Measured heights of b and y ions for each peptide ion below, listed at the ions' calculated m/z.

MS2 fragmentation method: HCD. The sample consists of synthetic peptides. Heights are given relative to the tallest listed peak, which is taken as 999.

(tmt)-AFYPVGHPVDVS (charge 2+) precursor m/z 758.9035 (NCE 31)
301.207=50 [b1]
320.145=10 [y3]
448.276=100 [b2]
501.274=470 [b7++]
516.266=300 [y5]
549.800=90 [b8++]
599.335=210 [b9++]
611.339=360 [b3]
653.325=30 [y6]
656.848=999 [b10++]
706.382=280 [b11++]
708.392=30 [b4]
710.347=30 [y7]
807.460=200 [b5]
864.482=480 [b6]
906.468=30 [y9]
1001.541=420 [b7]
1216.600=10 [y11]

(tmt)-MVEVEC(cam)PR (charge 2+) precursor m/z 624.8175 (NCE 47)
175.119=350 [y1]
272.172=360 [y2]
361.211=579 [b1]
432.202=350 [y3]
460.279=370 [b2]
561.245=60 [y4]
589.322=999 [b3]
688.390=290 [b4]
789.356=30 [y6]
817.433=150 [b5]
888.424=90 [y7]

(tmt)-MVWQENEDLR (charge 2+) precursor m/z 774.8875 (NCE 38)
175.119=270 [y1]
288.203=999 [y2]
361.211=410 [b1]
403.230=50 [y3]
460.279=290 [b2]
532.273=10 [y4]
646.358=100 [b3]
903.460=50 [b5]
1017.503=20 [b6]
1089.496=50 [y8]
1146.545=10 [b7]
1188.564=40 [y9]
1261.572=40 [b8]

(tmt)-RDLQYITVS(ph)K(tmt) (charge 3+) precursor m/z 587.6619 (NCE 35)
193.639=20 [b1++]
251.153=370 [b2++]
307.695=60 [b3++]
321.675=30 [y3++]
371.724=500 [b4++]
376.276=470 [y1]
386.271=40 [b1]
453.256=999 [b5++]
501.298=90 [b2]
509.798=689 [b6++]
543.274=140 [y2]
560.322=480 [b7++]
609.856=100 [b8++]
614.382=70 [b3]
742.441=140 [b4]
905.504=210 [b5]
1018.588=110 [b6]
1119.636=30 [b7]

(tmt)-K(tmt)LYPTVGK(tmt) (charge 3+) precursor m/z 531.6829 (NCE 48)
294.218=999 [b1++]
350.760=599 [b2++]
376.276=250 [y1]
432.291=480 [b3++]
433.297=889 [y2]
480.818=40 [b4++]
531.342=110 [b5++]
532.366=390 [y3]
587.428=410 [b1]
633.413=240 [y4]
700.512=130 [b2]
730.466=400 [y5]
863.576=100 [b3]
893.529=50 [y6]
1006.613=20 [y7]

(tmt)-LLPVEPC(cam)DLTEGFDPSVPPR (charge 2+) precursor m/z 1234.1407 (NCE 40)
175.119=60 [y1]
272.172=20 [y2]
343.254=490 [b1]
369.224=170 [y3]
456.338=300 [b2]
468.293=20 [y4]
553.391=30 [b3]
652.378=999 [y6]
781.502=80 [b5]
971.495=30 [y9]
1153.612=20 [b8]
1201.585=10 [y11]
1314.669=40 [y12]
1686.779=40 [y15]
1815.822=10 [y16]

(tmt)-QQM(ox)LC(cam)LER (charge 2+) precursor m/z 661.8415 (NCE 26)
175.119=999 [y1]
358.229=333 [b1]
746.407=166 [b4]
906.438=166 [b5]
965.454=166 [y7]
1019.522=166 [b6]
1148.564=500 [b7]

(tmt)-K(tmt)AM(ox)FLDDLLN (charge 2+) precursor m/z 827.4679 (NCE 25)
133.061=10 [y1]
246.145=40 [y2]
533.330=40 [b5++]
587.428=20 [b1]
590.844=230 [b6++]
648.357=430 [b7++]
704.899=639 [b8++]
761.441=999 [b9++]
805.501=10 [b3]
1408.791=10 [b8]

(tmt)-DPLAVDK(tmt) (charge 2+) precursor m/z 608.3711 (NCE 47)
345.197=999 [b1]
376.276=519 [y1]
442.250=160 [b2]
491.303=210 [y2]
555.334=230 [b3]
590.371=120 [y3]
626.371=220 [b4]
661.408=140 [y4]
725.440=40 [b5]
774.492=40 [y5]
840.466=40 [b6]
871.545=140 [y6]

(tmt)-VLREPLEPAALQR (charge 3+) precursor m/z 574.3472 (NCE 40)
175.119=559 [y1]
299.716=260 [b3++]
303.178=60 [y2]
328.198=50 [y6++]
329.239=150 [b1]
364.237=120 [b4++]
412.763=80 [b5++]
416.262=50 [y3]
442.323=130 [b2]
469.305=110 [b6++]
487.299=150 [y4]
533.827=430 [b7++]
558.336=190 [y5]
582.353=200 [b8++]
598.424=30 [b3]
617.871=490 [b9++]
653.390=460 [b10++]
655.389=999 [y6]
696.902=60 [y12++]
709.932=60 [b11++]
727.466=20 [b4]
773.961=70 [b12++]
784.431=260 [y7]
897.515=70 [y8]
937.603=30 [b6]
994.568=380 [y9]
1066.646=100 [b7]
1123.611=90 [y10]
1234.736=40 [b9]
1305.773=40 [b10]

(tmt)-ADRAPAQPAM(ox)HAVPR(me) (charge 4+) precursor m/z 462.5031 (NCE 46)
189.135=370 [y1]
286.187=300 [y2]
286.671=170 [b3++]
301.207=50 [b1]
322.190=210 [b4++]
370.716=60 [b5++]
385.256=220 [y3]
406.235=519 [b6++]
416.234=170 [b2]
470.264=999 [b7++]
518.790=340 [b8++]
554.309=380 [b9++]
572.335=30 [b3]
593.352=150 [y5]
627.827=20 [b10++]
811.462=70 [b6]
939.521=100 [b7]

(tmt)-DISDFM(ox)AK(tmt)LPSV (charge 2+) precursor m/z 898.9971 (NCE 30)
205.118=24 [y2]
302.171=176 [y3]
345.197=259 [b1]
415.255=35 [y4]
458.281=212 [b2]
545.313=94 [b3]
660.340=611 [b4]
691.873=517 [b8++]
748.415=999 [b9++]
772.513=141 [y5]
796.942=47 [b10++]
807.409=106 [b5]
840.458=106 [b11++]
843.550=94 [y6]
1025.481=35 [b7]
1137.654=94 [y8]
1339.713=94 [y10]